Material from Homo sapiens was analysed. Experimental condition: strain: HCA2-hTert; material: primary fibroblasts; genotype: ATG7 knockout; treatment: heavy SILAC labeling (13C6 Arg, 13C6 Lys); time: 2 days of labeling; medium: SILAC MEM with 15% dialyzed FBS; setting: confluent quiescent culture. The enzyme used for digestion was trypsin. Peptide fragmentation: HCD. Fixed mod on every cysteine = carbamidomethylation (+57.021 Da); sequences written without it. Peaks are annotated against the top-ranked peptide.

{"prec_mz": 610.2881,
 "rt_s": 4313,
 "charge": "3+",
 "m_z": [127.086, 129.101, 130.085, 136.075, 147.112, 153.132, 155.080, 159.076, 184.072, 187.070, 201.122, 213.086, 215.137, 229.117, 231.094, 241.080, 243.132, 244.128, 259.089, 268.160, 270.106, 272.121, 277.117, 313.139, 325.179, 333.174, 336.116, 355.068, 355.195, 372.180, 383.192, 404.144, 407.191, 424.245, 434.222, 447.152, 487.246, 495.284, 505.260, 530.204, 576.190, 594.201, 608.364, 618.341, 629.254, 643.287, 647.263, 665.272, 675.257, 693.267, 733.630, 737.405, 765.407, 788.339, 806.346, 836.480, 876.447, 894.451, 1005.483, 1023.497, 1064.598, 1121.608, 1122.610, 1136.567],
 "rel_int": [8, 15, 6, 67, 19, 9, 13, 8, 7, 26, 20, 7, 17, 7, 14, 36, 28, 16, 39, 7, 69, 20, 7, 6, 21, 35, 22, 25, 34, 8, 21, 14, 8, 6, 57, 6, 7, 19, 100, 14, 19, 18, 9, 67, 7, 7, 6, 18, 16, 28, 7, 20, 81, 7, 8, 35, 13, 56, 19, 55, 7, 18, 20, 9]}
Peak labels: 147.112 y1 | 333.174 y3 | 434.222 y4 | 505.260 y5 | 618.341 y6 | 765.407 y7 | 894.451 y8 | 1023.497 y9 | 1136.567 y10 | 259.089 b2 | 594.201 b5 | 693.267 b6 | 806.346 b7 | 129.101 y1-H2O | 130.085 y1-NH3 | 487.246 y5-H2O | 244.128 y5-H2O^2+ | 876.447 y8-H2O | 1005.483 y9-H2O | 241.080 b2-H2O | 404.144 b3-H2O | 576.190 b5-H2O | 675.257 b6-H2O | 788.339 b7-H2O | 231.094 a2 | 665.272 a6 | 159.076 internal-TG | 187.070 internal-GE | 215.137 internal-IE-CO | 243.132 internal-IE | 272.121 internal-N[Deamidated]GV | 277.117 internal-EF | 336.116 internal-YN[Deamidated]G | 136.075 imm Y
Interpretation: EEYN[Deamidated]GVIEEFLATGEK - 99%
Mods: deamidation on N4
Monoisotopic mass: 1827.8414 Da
Mass error: +0.6 ppm
Share of listed intensity explained: 68%
Taxon: Homo sapiens
Residues the ladder does not order: Y3-G5, G14-E15